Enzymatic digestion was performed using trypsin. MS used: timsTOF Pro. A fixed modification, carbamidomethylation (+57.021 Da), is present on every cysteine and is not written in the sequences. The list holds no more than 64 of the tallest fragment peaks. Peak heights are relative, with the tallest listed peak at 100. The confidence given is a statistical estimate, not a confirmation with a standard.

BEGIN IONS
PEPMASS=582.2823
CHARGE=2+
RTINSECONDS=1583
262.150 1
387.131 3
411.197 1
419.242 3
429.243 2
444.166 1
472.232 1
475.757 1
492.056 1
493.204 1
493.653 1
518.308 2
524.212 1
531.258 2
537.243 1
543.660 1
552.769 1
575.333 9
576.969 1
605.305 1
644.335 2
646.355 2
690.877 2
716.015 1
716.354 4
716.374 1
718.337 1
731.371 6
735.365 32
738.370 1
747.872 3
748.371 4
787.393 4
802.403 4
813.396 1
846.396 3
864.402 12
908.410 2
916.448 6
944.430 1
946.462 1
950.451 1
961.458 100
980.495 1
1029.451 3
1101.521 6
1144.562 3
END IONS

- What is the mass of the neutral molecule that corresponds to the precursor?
  The neutral mass is 1162.550 Da, from (m/z − 1.00728) × 2.

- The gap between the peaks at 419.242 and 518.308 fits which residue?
  The step is 99.066; valine (V) has residue mass 99.068 and matches it.

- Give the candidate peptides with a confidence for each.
  TTPECGVMLR, very strong, 99%

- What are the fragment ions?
  387.131 -> internal-PEC | 419.242 -> y3 | 472.232 -> y8-H2O++ | 518.308 -> y4 | 575.333 -> y5 | 718.337 -> y6-NH3 | 735.365 -> y6 | 846.396 -> y7-H2O | 864.402 -> y7 | 944.430 -> y8-NH3 | 961.458 -> y8
Further peaks fit a co-eluting peptide: FVNASGLPDSR, charge 2, m/z 581.80; its peaks: 262.150 -> y2 | 644.335 -> y6 | 731.371 -> y7 | 802.403 -> y8 | 916.448 -> y9